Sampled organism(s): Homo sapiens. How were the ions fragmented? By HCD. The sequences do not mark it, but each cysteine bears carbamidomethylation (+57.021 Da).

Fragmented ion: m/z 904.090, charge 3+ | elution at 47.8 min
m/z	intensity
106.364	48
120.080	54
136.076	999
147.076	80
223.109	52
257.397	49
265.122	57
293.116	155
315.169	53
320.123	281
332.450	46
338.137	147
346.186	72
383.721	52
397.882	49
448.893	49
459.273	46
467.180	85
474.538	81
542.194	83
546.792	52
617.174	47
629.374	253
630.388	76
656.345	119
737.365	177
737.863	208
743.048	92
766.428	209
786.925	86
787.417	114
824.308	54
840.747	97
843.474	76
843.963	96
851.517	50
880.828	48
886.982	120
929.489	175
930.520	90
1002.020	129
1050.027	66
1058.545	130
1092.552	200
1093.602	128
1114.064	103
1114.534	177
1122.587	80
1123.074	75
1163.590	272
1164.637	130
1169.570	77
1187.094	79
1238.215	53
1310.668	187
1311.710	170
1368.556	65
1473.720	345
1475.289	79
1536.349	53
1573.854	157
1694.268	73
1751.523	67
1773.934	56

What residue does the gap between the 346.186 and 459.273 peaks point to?
The step is 113.087; leucine or isoleucine (L/I) has residue mass 113.084 and matches it.

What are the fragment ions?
{"346.186": "y_3 +GNR", "459.273": "y_4 +L", "629.374": "y_6 +GL", "766.428": "y_7 +H", "383.721": "y_7^2", "929.489": "y_8 +Y", "1092.552": "y_9 +Y", "546.792": "y_9^2", "1163.590": "y_10 +A", "1310.668": "y_11 +F", "1473.720": "y_12 +Y", "737.365": "y_12^2", "338.137": "b_3 +SSY", "467.180": "b_4 +E", "824.308": "b_7 +QND", "320.123": "b_3-18", "147.076": "a_2", "293.116": "internal-YE", "315.169": "internal-NSL", "120.080": "imm F", "136.076": "imm Y", "737.863": "y_12^2 isotope"}

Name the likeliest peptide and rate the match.
* SSYEQNDNSLVYFAYYHGLLGNR	almost certain

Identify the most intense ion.
The peak at m/z 136.076 is imm Y: the immonium ion of tyrosine.

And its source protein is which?
Lysosomal protective protein (CTSA, P10619), residues 209 to 231.

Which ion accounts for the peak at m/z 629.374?
m/z 629.374 is assigned as y_6, that is, the last 6 residues (GLLGNR), charge 1+.

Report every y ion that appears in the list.
y3, y4, y6, y7, y8, y9, y10, y11 and y12.